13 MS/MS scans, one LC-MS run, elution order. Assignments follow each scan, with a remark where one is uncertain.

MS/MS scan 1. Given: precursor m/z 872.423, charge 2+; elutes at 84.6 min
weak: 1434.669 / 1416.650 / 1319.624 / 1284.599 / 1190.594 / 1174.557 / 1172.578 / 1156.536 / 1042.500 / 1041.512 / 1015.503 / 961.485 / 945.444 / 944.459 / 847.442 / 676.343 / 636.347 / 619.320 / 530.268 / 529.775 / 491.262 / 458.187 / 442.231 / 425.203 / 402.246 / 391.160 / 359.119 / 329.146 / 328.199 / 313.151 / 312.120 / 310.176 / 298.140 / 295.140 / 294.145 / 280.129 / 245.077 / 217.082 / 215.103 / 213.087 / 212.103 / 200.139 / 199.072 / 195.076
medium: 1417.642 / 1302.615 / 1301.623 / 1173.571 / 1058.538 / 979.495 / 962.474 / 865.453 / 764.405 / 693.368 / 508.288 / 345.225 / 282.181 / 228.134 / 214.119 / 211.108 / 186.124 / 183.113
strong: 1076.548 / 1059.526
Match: none found

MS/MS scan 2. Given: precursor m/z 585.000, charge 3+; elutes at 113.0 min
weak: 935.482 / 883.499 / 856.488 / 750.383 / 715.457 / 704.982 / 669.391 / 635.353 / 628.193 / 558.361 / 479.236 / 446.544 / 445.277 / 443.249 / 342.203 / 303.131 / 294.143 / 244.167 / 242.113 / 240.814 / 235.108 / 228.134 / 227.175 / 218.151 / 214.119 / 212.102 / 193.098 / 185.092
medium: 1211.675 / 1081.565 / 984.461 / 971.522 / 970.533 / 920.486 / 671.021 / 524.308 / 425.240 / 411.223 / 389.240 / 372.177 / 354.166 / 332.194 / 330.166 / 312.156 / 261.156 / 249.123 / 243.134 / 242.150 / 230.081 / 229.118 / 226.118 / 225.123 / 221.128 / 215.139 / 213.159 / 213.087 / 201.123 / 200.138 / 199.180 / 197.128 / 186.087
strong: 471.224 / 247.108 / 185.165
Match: IVETVLQSNT(-18.01)QLIANK
Assignment confidence: 75%
Other contenders: IVETVLQS(-18.01)NTQLIANK (prob. 10%)
These differ only in where the modification sits.
Explained peaks, assuming the first: 185.17 = a2; 213.16 = b2; 261.16 = y2; 312.16 = int(VET-H2O); 330.17 = int(VET); 332.19 = y3; 342.20 = b3; 425.24 = b4-H2O; 443.25 = b4; 445.28 = y4; 524.31 = b5-H2O; 558.36 = y5; 669.39 = y6-NH3; 883.50 = y8; 970.53 = y9; 1081.57 = y10-NH3; 1211.68 = y11

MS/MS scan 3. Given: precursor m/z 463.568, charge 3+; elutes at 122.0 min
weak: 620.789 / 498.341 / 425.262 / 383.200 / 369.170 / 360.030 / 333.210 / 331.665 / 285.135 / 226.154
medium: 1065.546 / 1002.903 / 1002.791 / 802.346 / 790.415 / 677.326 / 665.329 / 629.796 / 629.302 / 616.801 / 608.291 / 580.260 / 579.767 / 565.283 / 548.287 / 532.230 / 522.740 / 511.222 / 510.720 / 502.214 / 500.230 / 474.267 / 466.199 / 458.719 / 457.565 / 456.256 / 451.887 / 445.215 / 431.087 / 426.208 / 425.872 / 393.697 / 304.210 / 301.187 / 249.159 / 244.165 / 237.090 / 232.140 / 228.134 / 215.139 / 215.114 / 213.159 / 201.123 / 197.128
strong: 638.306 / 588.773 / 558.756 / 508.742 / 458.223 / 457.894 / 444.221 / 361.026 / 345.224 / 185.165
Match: LVLYYPQEIGR and a calcium ion in place of two protons (+37.947 Da), position not fixed by the fragments
Assignment confidence: 90%
Explained peaks: 185.17 = a2; 213.16 = b2; 215.11 = y2-NH3; 232.14 = y2; 345.22 = y3; 369.17 = y6++; 425.87 = y10+++; 426.21 = y10+++ isotope; 457.57 = p-H2O+++; 457.89 = p-NH3+++; 532.23 = y8++; 579.77 = y9-H2O++; 580.26 = y9-NH3++; 588.77 = y9++; 629.30 = y10-H2O++; 629.80 = y10-NH3++; 638.31 = y10++

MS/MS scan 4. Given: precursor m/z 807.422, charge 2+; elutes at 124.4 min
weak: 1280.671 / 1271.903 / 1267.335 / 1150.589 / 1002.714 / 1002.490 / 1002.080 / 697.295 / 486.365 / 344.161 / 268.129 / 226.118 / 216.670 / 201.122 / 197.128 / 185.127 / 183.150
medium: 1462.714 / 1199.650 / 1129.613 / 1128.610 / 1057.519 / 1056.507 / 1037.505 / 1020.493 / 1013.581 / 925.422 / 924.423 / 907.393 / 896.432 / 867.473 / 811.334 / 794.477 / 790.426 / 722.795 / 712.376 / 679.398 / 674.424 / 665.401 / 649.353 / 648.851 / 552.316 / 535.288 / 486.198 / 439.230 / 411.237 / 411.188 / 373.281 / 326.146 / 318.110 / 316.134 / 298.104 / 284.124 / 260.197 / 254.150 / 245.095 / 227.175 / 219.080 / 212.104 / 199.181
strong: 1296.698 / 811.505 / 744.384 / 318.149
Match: VAM(+15.99)PADW(+15.99)PNNLLIK
Assignment confidence: 75%
Explained peaks: 254.15 = b3-CH4SO; 260.20 = y2; 284.12 = int(PAD); 316.13 = int(AM(+15.99)P); 318.15 = b3; 326.15 = int(PNN); 373.28 = y3; 439.23 = int(PNNL); 486.20 = int(PADW(+15.99)); 486.37 = y4; 552.32 = int(PNNLL); 648.85 = y11++; 649.35 = y11++ isotope; 665.40 = int(PNNLLI); 697.30 = int(PADW(+15.99)PN); 794.48 = y7-NH3; 811.51 = y7; 1013.58 = y8; 1128.61 = y9; 1129.61 = y9 isotope; 1199.65 = y10; 1296.70 = y11

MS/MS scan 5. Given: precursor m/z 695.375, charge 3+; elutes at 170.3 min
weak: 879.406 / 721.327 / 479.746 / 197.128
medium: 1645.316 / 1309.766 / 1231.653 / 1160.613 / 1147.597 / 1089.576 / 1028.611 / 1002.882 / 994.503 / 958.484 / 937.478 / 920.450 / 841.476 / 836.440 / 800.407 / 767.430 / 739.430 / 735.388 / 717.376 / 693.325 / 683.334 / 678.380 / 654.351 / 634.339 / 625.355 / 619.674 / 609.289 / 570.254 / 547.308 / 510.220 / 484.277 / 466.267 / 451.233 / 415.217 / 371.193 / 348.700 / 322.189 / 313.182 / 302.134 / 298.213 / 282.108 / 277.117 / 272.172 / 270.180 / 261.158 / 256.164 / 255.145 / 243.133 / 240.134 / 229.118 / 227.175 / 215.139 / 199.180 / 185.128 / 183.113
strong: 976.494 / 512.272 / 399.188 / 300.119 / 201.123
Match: no peptide assigned

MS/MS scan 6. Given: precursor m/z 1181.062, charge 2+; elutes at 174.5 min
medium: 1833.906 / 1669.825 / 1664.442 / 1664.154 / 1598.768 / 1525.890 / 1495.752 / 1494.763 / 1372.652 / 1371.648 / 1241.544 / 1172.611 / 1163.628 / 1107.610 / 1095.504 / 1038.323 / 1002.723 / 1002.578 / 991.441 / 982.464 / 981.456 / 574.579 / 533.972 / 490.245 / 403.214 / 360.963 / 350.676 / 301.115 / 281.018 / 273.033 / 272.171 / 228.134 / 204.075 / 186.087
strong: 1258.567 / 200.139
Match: NIGQDYANLIYNGTWFSPMR isolated at M+1
Assignment confidence: 90%
PTMs: none
Elemental formula: C107H154N28O31S
Monoisotopic mass: 2359.1056 Da
Explained peaks: 186.09 = int(GQ); 200.14 = a2; 228.13 = b2; 301.12 = int(GQD); 403.21 = y3; 490.25 = y4; 981.46 = y8; 982.46 = y8 isotope; 1095.50 = y9; 1241.54 = y10-NH3; 1258.57 = y10; 1371.65 = y11; 1372.65 = y11 isotope; 1598.77 = y13; 1669.83 = y14

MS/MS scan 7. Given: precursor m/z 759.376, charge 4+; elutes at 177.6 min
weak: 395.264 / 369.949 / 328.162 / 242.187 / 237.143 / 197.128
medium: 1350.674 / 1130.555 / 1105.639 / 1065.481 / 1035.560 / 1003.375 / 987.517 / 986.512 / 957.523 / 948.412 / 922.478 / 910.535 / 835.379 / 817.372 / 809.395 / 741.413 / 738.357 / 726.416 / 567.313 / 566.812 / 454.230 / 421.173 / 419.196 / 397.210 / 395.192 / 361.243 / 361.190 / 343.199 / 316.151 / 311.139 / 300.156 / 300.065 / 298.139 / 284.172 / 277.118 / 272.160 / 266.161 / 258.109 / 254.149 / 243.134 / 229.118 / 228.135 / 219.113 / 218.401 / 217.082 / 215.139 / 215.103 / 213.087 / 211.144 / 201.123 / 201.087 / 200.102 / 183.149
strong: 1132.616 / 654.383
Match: VDTVYEQMVFAEATVAM(+15.99)PLIAGYAYHK isolated at M+1
Assignment confidence: 85%
PTMs: oxidation on M17
Elemental formula: C139H209N31O41S2
Monoisotopic mass: 3032.4664 Da
Explained peaks: 215.10 = b2; 254.15 = int(ATV-H2O); 266.16 = y2-H2O; 272.16 = int(ATV); 284.17 = y2; 298.14 = b3-H2O; 316.15 = b3; 343.20 = int(ATVA); 395.26 = int(PLIA); 397.21 = b4-H2O; 419.20 = int(FAEA); 421.17 = int(YEQ); 566.81 = y10++; 567.31 = y10++ isotope; 738.36 = y6; 809.40 = y7; 817.37 = b7-H2O; 835.38 = b7; 922.48 = y8; 948.41 = b8-H2O; 1035.56 = y9; 1132.62 = y10

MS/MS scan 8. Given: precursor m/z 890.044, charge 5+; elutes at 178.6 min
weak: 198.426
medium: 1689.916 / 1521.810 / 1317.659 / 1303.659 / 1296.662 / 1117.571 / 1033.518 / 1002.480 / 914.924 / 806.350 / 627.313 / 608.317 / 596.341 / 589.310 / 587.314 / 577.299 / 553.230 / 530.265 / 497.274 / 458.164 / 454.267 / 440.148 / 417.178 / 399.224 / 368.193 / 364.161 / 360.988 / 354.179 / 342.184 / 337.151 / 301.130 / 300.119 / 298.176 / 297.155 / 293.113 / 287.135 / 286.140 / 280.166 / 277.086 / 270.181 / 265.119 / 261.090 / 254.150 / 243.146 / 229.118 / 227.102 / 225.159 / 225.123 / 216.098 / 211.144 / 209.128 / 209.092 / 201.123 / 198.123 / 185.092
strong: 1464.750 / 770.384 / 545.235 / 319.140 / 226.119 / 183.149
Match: LGVEMPISQAVYEM(+15.99)LYENKPAPQAILELMERDPKPEHY isolated at M+1
Assignment confidence: 50%
Explained peaks: 270.18 = b3; 280.17 = int(PIS-H2O); 286.14 = int(GVE); 287.14 = int(SQA); 297.16 = int(APQ); 298.18 = int(PIS); 301.13 = y2-H2O; 319.14 = y2; 342.18 = int(MPI); 364.16 = int(PEH); 368.19 = int(APQA); 399.22 = b4; 417.18 = int(GVEM); 440.15 = int(YEM(+15.99)); 497.27 = int(PISQA); 530.27 = b5; 545.24 = y4; 553.23 = int(YEM(+15.99)L); 589.31 = int(PKPEH); 596.34 = int(PISQAV); 627.31 = b6; 770.38 = y6; 1033.52 = y17++; 1117.57 = y19++

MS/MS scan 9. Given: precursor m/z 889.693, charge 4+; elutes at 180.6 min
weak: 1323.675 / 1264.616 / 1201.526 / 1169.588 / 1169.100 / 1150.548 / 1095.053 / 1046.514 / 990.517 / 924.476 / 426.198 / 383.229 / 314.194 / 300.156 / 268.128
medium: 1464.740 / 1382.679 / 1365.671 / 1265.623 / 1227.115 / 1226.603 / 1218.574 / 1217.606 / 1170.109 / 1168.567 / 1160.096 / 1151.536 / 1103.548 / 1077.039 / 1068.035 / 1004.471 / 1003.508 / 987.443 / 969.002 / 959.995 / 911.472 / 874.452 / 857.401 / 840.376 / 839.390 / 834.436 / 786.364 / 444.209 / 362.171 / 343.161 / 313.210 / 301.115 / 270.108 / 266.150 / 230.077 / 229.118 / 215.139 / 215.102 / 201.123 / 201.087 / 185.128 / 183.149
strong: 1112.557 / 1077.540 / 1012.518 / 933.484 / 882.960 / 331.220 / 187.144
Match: TLNDLNDAFVDIAESATPSVVTIYTETEVDRR isolated at M+1
Assignment confidence: 99%
PTMs: none
Elemental formula: C153H244N40O57
Monoisotopic mass: 3553.7424 Da
Explained peaks: 185.13 = int(IA); 187.14 = a2; 201.09 = int(AE); 201.12 = int(VT); 215.10 = int(VD); 215.14 = b2; 229.12 = int(DL); 230.08 = int(ND); 300.16 = int(DIA); 301.12 = int(NDA); 313.21 = y2-H2O; 314.19 = y2-NH3; 331.22 = y2; 343.16 = int(LND); 362.17 = int(FVD); 383.23 = int(PSVV); 426.20 = b4-H2O; 444.21 = b4; 786.36 = b7; 834.44 = y14++; 839.39 = b8-H2O; 840.38 = b8-NH3; 857.40 = b8; 874.45 = y15-NH3++; 882.96 = y15++; 924.48 = y16-H2O++; 933.48 = y16++; 960.00 = y17-H2O++; 969.00 = y17++; 987.44 = b9-NH3; 1003.51 = y18-H2O++; 1004.47 = b9; 1012.52 = y18++; 1068.04 = y19-H2O++; 1077.04 = y19++; 1077.54 = y19++ isotope; 1103.55 = b10; 1112.56 = y20++; 1150.55 = y9-H2O; 1151.54 = y9-NH3; 1160.10 = y21-H2O++; 1168.57 = y9; 1169.10 = y21++; 1201.53 = b11-NH3; 1217.61 = y22-H2O++; 1218.57 = b11; 1226.60 = y22++; 1227.12 = y22++ isotope; 1264.62 = y10-NH3; 1265.62 = y10-NH3 isotope; 1365.67 = y11-NH3; 1382.68 = y11; 1464.74 = y12-NH3

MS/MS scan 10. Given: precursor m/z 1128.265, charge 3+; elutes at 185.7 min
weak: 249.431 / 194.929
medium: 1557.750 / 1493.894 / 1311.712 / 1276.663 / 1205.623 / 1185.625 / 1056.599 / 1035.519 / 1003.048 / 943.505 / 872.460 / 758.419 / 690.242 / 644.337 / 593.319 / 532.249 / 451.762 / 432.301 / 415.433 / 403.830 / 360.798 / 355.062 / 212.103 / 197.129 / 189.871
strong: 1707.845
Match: GAALM(+15.99)ALNKGLELYVIPNGYAGLYNLLNQDR isolated at M+2
Assignment confidence: 90%
PTMs: oxidation on M5
Elemental formula: C152H242N40O45S
Monoisotopic mass: 3379.7598 Da
Explained peaks: 212.10 = int(PN); 532.25 = y4; 593.32 = b12++; 644.34 = b7; 758.42 = y6; 872.46 = y7; 943.51 = b10; 1035.52 = y8; 1056.60 = b11; 1185.63 = b12; 1205.62 = y10; 1276.66 = y11; 1707.85 = y15

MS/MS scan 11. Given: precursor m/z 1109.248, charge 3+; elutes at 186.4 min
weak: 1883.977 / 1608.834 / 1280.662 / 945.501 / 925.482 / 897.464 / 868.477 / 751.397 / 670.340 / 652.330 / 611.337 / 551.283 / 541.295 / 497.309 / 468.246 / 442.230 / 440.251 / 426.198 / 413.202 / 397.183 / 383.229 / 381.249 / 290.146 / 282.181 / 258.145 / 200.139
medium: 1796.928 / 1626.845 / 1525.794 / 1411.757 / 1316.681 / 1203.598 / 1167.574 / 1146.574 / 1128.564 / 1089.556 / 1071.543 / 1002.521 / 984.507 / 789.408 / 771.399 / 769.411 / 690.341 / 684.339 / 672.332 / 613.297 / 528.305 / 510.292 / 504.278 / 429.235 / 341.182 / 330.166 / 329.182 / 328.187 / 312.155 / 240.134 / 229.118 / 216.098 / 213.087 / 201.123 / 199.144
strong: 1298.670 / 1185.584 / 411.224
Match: no peptide assigned

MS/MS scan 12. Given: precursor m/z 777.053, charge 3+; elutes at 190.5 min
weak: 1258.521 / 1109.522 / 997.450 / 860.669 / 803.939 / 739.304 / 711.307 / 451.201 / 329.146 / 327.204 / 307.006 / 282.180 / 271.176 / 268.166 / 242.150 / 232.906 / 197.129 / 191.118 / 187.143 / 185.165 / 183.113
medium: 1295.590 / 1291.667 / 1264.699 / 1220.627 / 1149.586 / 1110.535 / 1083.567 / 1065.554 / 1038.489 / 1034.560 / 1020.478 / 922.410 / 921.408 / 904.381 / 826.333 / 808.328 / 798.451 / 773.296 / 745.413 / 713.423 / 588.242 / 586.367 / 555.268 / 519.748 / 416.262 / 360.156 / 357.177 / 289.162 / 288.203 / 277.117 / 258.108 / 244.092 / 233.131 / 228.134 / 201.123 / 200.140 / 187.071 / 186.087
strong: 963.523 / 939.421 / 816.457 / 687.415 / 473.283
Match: TN(+0.98)GFGNFSIVAADAFETLGQLR
Assignment confidence: 90%
Other contenders: TNGFGN(+0.98)FSIVAADAFETLGQLR (prob. 10%)
These differ only in where the modification sits.
PTMs: deamidation on N2
Elemental formula: C104H157N27O34
Monoisotopic mass: 2328.1386 Da
Explained peaks, assuming the first: 183.11 = int(SI-H2O); 186.09 = int(GQ); 187.07 = int(AD); 201.12 = int(SI); 242.15 = int(QL); 258.11 = int(AAD); 271.18 = y2-NH3; 277.12 = int(FE); 288.20 = y2; 329.15 = int(AADA); 357.18 = int(VAAD); 416.26 = y3; 473.28 = y4; 586.37 = y5; 687.42 = y6; 711.31 = a7; 739.30 = b7; 798.45 = y7-H2O; 808.33 = b8-H2O; 816.46 = y7; 826.33 = b8; 921.41 = b9-H2O; 922.41 = b9-H2O isotope; 939.42 = b9; 963.52 = y8; 1020.48 = b10-H2O; 1034.56 = y9; 1038.49 = b10; 1109.52 = b11; 1110.54 = b11 isotope; 1149.59 = y10; 1220.63 = y11; 1291.67 = y12; 1295.59 = b13

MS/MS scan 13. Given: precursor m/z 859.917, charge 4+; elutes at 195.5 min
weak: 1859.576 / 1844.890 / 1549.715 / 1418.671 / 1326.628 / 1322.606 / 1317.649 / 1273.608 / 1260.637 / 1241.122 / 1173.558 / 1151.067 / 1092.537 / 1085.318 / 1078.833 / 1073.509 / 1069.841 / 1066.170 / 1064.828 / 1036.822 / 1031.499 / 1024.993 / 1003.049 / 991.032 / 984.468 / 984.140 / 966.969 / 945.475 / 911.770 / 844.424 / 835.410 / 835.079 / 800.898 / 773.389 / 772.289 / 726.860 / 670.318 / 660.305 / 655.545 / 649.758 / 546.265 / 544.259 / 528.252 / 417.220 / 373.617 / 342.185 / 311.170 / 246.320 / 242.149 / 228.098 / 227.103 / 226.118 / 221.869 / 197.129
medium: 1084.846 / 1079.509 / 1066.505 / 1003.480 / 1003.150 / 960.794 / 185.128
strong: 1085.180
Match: none found

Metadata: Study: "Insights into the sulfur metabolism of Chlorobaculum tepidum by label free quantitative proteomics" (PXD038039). The sample originates from Chlorobaculum tepidum TLS. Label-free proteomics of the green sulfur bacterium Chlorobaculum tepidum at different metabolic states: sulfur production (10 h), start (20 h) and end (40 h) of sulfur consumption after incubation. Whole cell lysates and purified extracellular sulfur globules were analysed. Lysis in S-TRAP buffer, TCEP/IAA, S-TRAP digestion, C18 desalting; nanoLC (C18, 45 min gradient for globules, 180 min for cells) on Orbitrap Fusion Lumos, DDA, HCD. Recorded for this sample: material: whole cell lysate; time: 40 hours post incubation. Enzyme: trypsin. Fragmentation: HCD.